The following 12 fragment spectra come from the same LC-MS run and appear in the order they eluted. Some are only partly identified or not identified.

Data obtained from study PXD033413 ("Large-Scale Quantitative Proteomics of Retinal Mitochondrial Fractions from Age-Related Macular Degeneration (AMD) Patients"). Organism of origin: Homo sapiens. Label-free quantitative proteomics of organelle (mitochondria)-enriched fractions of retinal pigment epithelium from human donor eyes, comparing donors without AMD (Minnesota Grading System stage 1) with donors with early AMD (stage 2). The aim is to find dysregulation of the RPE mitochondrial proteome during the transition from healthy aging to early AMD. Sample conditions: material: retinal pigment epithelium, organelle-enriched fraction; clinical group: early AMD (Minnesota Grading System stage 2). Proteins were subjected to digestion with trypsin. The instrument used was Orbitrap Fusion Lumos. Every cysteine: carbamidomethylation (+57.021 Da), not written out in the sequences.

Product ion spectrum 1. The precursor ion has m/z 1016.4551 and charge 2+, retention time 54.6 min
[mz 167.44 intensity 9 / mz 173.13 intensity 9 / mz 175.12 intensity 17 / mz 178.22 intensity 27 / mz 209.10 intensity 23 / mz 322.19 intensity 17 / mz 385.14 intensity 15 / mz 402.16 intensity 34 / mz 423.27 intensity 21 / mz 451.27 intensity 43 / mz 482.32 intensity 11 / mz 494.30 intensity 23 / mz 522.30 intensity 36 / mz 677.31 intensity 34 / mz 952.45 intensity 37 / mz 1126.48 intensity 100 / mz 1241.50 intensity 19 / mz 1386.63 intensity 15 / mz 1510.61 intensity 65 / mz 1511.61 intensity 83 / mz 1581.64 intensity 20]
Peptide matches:
- SILHAPGDDPMGYESSAER (confidence 90%)
Mods: none
Protein match: Ubiquitin-conjugating enzyme E2 G2 (UBE2G2, P60604)
Precursor neutral mass: 2030.896 Da
Assignments: {"173.13": "a(2)", "175.12": "y(1)", "209.10": "int(HA)", "322.19": "int(LHA)", "385.14": "int(PGDD)", "423.27": "a(4)", "451.27": "b(4)", "522.30": "b(5)", "1126.48": "y(10)", "1241.50": "y(11)", "1510.61": "y(14)", "1511.61": "y(14) M+1", "1581.64": "y(15)"}

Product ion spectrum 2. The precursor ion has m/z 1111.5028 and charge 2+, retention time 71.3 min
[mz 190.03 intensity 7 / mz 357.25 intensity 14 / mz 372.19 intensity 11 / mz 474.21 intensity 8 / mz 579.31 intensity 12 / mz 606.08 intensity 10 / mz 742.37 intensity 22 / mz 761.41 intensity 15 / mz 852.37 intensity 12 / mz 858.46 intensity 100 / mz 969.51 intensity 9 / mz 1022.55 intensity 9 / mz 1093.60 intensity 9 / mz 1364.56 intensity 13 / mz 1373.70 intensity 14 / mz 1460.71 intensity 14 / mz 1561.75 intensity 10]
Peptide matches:
- TGVNCETSCVQQPPCFPLK (confidence 90%)
Mods: only the fixed ones
Protein match: Myeloperoxidase (MPO, P05164)
Precursor neutral mass: 2220.991 Da
Assignments: {"357.25": "y(3)", "372.19": "b(4)", "761.41": "y(6)", "858.46": "y(7)", "1364.56": "b(12)", "1460.71": "y(12)", "1561.75": "y(13)"}

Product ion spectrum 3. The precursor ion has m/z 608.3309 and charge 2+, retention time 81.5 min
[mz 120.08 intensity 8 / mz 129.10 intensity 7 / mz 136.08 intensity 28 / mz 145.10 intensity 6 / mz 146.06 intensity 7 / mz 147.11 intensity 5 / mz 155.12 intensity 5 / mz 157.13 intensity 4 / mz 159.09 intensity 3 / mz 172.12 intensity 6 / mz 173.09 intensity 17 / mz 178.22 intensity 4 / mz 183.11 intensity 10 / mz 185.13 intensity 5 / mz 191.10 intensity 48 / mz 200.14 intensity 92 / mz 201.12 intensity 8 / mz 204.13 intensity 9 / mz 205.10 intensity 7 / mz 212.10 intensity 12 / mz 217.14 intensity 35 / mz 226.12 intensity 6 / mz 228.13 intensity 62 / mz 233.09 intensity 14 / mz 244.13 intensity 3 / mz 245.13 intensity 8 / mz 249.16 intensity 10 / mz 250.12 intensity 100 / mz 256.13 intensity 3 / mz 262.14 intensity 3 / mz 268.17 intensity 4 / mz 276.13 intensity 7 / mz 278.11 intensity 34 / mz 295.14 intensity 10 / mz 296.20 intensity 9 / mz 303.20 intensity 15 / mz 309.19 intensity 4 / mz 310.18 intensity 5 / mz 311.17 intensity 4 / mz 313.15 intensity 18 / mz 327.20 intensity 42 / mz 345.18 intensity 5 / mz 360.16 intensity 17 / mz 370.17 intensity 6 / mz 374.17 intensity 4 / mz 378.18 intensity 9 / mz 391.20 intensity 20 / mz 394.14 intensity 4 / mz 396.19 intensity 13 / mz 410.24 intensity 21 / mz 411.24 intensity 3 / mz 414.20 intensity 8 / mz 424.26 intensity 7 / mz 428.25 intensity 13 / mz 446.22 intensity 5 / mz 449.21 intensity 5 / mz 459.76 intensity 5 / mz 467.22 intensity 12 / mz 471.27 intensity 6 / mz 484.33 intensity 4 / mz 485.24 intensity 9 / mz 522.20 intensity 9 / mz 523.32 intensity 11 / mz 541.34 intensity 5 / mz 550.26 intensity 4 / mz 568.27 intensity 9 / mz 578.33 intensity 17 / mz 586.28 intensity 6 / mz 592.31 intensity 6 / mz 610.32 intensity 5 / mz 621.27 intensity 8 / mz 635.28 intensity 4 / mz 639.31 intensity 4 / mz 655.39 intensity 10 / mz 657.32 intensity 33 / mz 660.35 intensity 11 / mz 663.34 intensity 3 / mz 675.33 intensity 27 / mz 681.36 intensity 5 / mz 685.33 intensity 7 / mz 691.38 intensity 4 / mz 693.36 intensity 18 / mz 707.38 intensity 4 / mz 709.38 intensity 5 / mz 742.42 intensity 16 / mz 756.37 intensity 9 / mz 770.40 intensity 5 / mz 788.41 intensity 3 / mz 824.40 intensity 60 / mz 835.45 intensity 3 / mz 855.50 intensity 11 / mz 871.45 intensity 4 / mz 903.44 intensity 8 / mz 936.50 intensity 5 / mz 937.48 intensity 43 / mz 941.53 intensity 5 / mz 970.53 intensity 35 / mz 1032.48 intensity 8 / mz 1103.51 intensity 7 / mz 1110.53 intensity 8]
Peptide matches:
- NLVTLPNTTATA (confidence 99%)
Mods: none
Protein match: Retinoid isomerohydrolase (RPE65, Q16518)
Precursor neutral mass: 1214.647 Da
Assignments: {"173.09": "y(2)-H2O", "191.10": "y(2)", "200.14": "a(2)", "228.13": "b(2)", "244.13": "y(3)-H2O", "262.14": "y(3)", "295.14": "int(PNT-H2O)", "309.19": "b(3)-H2O", "310.18": "b(3)-NH3", "313.15": "int(PNT)", "327.20": "b(3)", "345.18": "y(4)-H2O", "410.24": "b(4)-H2O", "414.20": "int(PNTT)", "428.25": "b(4)", "446.22": "y(5)-H2O", "485.24": "int(PNTTA)", "523.32": "b(5)-H2O", "541.34": "b(5)", "586.28": "int(PNTTAT)", "657.32": "y(7)-H2O", "675.33": "y(7)", "770.40": "y(8)-H2O", "788.41": "y(8)", "871.45": "y(9)-H2O", "970.53": "y(10)-H2O"}

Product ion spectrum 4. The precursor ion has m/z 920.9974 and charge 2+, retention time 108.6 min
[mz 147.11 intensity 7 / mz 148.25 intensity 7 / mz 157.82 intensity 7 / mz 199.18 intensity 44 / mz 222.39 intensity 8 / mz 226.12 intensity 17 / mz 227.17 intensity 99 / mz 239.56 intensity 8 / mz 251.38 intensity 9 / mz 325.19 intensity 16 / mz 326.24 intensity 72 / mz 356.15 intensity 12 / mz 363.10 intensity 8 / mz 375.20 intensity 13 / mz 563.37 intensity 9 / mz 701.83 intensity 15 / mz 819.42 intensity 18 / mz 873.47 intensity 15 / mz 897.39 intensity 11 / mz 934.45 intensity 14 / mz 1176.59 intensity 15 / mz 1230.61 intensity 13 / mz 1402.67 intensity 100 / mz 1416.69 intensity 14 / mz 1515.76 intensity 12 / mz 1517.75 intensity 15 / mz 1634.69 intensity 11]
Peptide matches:
- LLVLPEELDTETINNK (confidence 99%)
Mods: none
Protein match: Serine beta-lactamase-like protein LACTB, mitochondrial (LACTB, P83111)
Precursor neutral mass: 1839.980 Da
Assignments: {"147.11": "y(1)", "199.18": "a(2)", "227.17": "b(2)", "326.24": "b(3)", "356.15": "int(PEE)", "375.20": "y(3)", "701.83": "y(12)++", "819.42": "y(7)", "934.45": "y(8)", "1176.59": "y(10)", "1402.67": "y(12)", "1515.76": "y(13)"}

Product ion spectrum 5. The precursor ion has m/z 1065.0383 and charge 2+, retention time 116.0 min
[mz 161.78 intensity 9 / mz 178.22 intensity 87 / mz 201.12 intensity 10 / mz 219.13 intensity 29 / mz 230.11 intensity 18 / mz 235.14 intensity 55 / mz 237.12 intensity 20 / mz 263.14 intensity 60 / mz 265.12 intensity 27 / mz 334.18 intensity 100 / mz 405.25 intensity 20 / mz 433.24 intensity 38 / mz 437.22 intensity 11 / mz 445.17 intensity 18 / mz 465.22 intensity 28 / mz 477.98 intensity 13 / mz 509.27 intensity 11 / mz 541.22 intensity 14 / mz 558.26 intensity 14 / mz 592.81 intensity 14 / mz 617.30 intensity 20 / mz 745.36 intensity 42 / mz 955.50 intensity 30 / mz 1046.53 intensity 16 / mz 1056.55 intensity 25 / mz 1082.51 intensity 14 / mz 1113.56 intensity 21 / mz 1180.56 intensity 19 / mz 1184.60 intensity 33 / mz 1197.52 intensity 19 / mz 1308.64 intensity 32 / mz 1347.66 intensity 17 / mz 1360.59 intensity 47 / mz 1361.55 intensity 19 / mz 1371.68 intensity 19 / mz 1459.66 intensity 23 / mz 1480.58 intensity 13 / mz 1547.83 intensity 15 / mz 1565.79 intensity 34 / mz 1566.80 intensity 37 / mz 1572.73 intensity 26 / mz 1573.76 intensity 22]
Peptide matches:
- YVAVMPPHIGDQPLTGAYTV (confidence 90%)
Mods: none
Protein match: Flavin reductase (NADPH) (BLVRB, P30043)
Precursor neutral mass: 2128.062 Da
Assignments: {"201.12": "y(2)-H2O", "219.13": "y(2)", "230.11": "int(TGA)", "235.14": "a(2)", "263.14": "b(2)", "334.18": "b(3)", "405.25": "a(4)", "433.24": "b(4)", "617.30": "int(PPHIGD)", "1308.64": "b(12)", "1371.68": "y(13)", "1565.79": "y(15)", "1566.80": "y(15) M+1"}

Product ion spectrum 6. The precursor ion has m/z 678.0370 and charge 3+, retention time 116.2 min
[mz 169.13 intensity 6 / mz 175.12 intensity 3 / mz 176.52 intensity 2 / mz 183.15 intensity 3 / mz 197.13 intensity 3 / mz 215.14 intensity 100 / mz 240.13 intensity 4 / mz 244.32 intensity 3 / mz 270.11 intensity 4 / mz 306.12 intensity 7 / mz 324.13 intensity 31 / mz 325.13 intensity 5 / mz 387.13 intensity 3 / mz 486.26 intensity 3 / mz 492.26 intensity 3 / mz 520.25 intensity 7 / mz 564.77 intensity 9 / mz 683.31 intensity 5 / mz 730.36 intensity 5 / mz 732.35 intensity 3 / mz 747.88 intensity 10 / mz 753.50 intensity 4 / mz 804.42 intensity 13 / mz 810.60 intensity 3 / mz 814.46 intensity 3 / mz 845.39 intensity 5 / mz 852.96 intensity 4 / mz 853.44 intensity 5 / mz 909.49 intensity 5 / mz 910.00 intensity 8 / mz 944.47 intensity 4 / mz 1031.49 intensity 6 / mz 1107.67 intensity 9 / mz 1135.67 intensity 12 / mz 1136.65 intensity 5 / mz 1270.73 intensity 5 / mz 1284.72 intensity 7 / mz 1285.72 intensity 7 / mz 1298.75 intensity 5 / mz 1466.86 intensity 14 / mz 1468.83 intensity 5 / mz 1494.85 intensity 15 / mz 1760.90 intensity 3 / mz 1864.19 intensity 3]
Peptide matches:
- EGHPVYPQLRPGYIPIPV (confidence 90%)
Mods: none
Protein match: BAG family molecular chaperone regulator 3 (BAG3, O95817)
Precursor neutral mass: 2031.089 Da
Assignments: {"197.13": "y(2)-H2O", "215.14": "y(2)", "306.12": "b(3)-H2O", "324.13": "b(3)", "492.26": "a(5)", "520.25": "b(5)", "683.31": "b(6)", "747.88": "b(13)++", "804.42": "b(14)++", "852.96": "b(15)++", "909.49": "b(16)++", "910.00": "b(16)++ M+1", "1107.67": "y(10)-NH3"}

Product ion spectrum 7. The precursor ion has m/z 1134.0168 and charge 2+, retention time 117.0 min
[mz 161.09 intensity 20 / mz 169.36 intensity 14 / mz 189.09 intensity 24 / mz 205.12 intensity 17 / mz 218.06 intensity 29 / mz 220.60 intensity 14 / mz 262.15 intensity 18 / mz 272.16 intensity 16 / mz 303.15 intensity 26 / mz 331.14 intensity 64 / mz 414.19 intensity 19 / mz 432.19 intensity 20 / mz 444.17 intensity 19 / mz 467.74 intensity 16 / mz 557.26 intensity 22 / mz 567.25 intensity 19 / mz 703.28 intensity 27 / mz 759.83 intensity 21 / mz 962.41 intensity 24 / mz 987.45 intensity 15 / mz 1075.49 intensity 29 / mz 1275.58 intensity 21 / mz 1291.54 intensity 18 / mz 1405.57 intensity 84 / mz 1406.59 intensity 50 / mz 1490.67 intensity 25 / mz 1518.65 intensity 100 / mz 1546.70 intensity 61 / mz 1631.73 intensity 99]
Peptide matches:
- ADQELMTYSHDNIICGITSV (confidence 90%)
Mods: only the fixed ones
Protein match: Guanine nucleotide-binding protein G(I)/G(S)/G(T) subunit beta-1 (GNB1, P62873)
Precursor neutral mass: 2266.019 Da
Assignments: {"161.09": "int(TS-CO)", "189.09": "int(TS)", "205.12": "y(2)", "218.06": "int(CG)", "272.16": "int(GIT)", "331.14": "int(ICG)", "432.19": "int(CGIT)", "444.17": "b(4)", "557.26": "b(5)", "703.28": "b(12)++", "759.83": "b(13)++", "1075.49": "b(19)++", "1291.54": "b(11)", "1405.57": "b(12)", "1518.65": "b(13)", "1631.73": "b(14)"}

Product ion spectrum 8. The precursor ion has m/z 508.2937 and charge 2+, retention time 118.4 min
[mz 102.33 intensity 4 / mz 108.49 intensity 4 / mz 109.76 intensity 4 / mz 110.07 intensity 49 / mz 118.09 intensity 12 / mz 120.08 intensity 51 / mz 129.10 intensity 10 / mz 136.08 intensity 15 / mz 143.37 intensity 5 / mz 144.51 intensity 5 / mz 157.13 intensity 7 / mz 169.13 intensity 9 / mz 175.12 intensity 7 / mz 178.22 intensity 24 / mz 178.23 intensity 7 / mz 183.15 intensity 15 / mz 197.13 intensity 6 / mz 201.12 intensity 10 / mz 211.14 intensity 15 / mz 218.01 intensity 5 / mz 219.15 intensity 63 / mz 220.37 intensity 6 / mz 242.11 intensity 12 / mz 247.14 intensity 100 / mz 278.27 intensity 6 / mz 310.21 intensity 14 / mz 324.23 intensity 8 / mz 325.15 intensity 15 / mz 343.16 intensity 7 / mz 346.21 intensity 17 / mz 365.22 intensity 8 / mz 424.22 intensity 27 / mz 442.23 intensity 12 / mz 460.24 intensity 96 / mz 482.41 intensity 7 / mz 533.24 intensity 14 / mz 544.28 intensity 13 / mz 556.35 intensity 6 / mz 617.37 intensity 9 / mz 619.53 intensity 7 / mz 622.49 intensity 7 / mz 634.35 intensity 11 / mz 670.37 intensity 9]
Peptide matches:
- VFVPLPGSTV (confidence 55%)
Precursor neutral mass: 1014.573 Da
Assignments: {"118.09": "y(1)", "120.08": "imm F", "169.13": "int(VP-CO)", "183.15": "int(PL-CO)", "197.13": "int(VP)", "201.12": "y(2)-H2O", "211.14": "int(PL)", "219.15": "a(2)", "242.11": "int(PGS)", "247.14": "b(2)", "310.21": "int(VPL)", "343.16": "int(PGST)", "346.21": "b(3)", "365.22": "int(PLPG)", "442.23": "y(5)-H2O", "460.24": "y(5)", "556.35": "b(5)", "670.37": "y(7)"}

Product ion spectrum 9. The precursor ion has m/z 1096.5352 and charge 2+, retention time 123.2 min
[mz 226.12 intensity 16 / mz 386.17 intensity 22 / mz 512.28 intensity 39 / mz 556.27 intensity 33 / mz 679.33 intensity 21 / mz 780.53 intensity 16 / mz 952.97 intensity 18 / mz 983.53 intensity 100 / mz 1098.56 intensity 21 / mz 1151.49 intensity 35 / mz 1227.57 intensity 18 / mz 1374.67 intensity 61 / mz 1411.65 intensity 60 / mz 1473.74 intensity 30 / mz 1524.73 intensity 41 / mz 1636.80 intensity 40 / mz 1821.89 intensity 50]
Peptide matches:
- AVGADAAYVFEDPFNIHDLK (confidence 90%)
Mods: none
Protein match: ATP-dependent 6-phosphofructokinase, liver type (PFKL, P17858)
Precursor neutral mass: 2191.056 Da
Assignments: {"512.28": "y(4)", "556.27": "b(7)", "679.33": "y(11)-NH3++", "983.53": "y(8)", "1098.56": "y(9)", "1374.67": "y(11)", "1473.74": "y(12)", "1636.80": "y(13)"}

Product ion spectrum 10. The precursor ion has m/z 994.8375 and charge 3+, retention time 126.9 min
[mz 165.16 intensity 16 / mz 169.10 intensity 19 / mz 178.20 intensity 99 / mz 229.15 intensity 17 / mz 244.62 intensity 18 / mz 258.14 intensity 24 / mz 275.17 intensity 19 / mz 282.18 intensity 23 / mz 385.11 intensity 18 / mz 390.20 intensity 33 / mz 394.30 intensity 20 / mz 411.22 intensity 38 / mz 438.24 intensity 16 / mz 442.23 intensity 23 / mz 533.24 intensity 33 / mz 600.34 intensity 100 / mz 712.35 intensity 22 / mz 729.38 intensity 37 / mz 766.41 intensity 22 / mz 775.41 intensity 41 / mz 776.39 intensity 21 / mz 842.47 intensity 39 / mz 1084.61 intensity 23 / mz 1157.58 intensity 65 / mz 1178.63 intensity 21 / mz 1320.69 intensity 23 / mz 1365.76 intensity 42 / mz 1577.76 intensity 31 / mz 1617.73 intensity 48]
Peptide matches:
- ASTTVETTDPEKEVEPALELLEPIDQK (confidence 60%)
Precursor neutral mass: 2981.491 Da
Assignments: {"169.10": "int(PA)", "258.14": "y(2)-NH3", "275.17": "y(2)", "282.18": "int(PAL)", "390.20": "y(3)", "411.22": "int(EPAL)", "442.23": "b(5)-H2O", "600.34": "y(5)", "712.35": "y(6)-NH3", "729.38": "y(6)", "842.47": "y(7)", "1365.76": "y(12)"}

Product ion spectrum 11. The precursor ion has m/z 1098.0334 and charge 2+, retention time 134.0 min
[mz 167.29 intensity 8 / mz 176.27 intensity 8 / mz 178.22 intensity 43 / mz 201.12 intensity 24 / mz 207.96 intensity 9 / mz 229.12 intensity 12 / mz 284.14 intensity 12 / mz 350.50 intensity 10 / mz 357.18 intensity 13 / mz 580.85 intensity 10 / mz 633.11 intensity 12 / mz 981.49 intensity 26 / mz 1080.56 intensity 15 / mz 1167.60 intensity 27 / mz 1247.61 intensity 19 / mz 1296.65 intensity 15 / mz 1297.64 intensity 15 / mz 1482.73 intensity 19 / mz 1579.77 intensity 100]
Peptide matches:
- DLQTGTPWESVTFTALGTDR (confidence 90%)
Mods: none
Protein match: Mitochondrial chaperone BCS1 (BCS1L, Q9Y276)
Precursor neutral mass: 2194.052 Da
Assignments: {"201.12": "a(2)", "229.12": "b(2)", "284.14": "int(PW)", "357.18": "b(3)", "981.49": "y(9)", "1080.56": "y(10)", "1167.60": "y(11)", "1296.65": "y(12)", "1297.64": "y(12) M+1", "1482.73": "y(13)", "1579.77": "y(14)"}

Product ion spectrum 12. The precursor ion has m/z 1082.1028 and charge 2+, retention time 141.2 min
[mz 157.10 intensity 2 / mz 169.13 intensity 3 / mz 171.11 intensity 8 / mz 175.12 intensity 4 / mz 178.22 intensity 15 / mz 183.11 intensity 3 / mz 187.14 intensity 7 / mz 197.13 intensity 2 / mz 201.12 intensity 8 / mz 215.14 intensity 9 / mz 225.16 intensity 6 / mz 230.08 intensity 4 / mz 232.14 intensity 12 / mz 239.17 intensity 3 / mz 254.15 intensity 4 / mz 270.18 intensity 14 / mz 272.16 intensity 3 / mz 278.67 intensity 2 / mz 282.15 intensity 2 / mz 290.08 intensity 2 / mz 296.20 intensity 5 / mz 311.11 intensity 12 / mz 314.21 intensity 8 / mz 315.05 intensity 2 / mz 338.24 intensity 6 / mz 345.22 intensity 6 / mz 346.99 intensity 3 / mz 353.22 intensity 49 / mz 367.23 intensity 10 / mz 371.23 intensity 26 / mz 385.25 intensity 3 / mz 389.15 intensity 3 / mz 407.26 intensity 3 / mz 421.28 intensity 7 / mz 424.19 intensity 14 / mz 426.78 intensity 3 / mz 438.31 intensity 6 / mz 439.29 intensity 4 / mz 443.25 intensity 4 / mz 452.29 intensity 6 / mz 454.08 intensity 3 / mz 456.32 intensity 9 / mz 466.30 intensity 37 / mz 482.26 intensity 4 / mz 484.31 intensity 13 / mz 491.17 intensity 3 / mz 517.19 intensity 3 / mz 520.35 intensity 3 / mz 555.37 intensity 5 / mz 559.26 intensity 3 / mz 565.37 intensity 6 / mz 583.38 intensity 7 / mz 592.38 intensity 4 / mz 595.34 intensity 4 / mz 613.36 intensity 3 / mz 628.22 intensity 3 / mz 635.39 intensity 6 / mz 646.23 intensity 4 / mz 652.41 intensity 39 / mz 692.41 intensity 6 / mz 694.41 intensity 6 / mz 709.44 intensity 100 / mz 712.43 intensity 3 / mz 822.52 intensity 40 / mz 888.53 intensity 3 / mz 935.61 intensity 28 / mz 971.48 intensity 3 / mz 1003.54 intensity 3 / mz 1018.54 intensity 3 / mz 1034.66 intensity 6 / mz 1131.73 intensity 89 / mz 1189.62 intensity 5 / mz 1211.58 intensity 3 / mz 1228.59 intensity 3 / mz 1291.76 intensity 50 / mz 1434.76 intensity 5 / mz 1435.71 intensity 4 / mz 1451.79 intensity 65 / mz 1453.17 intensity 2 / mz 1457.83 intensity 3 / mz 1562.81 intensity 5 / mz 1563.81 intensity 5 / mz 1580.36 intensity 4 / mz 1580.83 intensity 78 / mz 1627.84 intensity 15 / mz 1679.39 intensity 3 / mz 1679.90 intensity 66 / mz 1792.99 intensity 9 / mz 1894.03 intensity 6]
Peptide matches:
- GLVTIVECCPVLLGPPLLGR (confidence 99%)
Mods: only the fixed ones
Protein match: Monocarboxylate transporter 1 (SLC16A1, P53985)
Precursor neutral mass: 2162.191 Da
Assignments: {"169.13": "int(PV-CO)", "171.11": "b(2)", "175.12": "y(1)", "183.11": "int(VT-H2O)", "187.14": "int(TI-CO)", "197.13": "int(PV)", "201.12": "int(VT)", "215.14": "int(TI)", "232.14": "y(2)", "270.18": "b(3)", "290.08": "int(EC)", "296.20": "int(LVT-H2O)", "314.21": "int(LVT)", "345.22": "y(3)", "353.22": "b(4)-H2O", "371.23": "b(4)", "389.15": "int(VEC)", "421.28": "int(PPLL)", "443.25": "int(TIVE)", "456.32": "a(5)", "466.30": "b(5)-H2O", "484.31": "b(5)", "517.19": "int(CCPV)", "555.37": "y(5)", "565.37": "b(6)-H2O", "583.38": "b(6)", "635.39": "y(6)-NH3", "652.41": "y(6)", "692.41": "y(7)-NH3", "694.41": "b(7)-H2O", "709.44": "y(7)", "712.43": "b(7)", "822.52": "y(8)", "935.61": "y(9)", "1034.66": "y(10)", "1131.73": "y(11)", "1228.59": "b(11)", "1291.76": "y(12)", "1434.76": "y(13)-NH3", "1451.79": "y(13)", "1562.81": "y(14)-H2O", "1563.81": "y(14)-NH3", "1580.83": "y(14)", "1679.90": "y(15)", "1792.99": "y(16)", "1894.03": "y(17)"}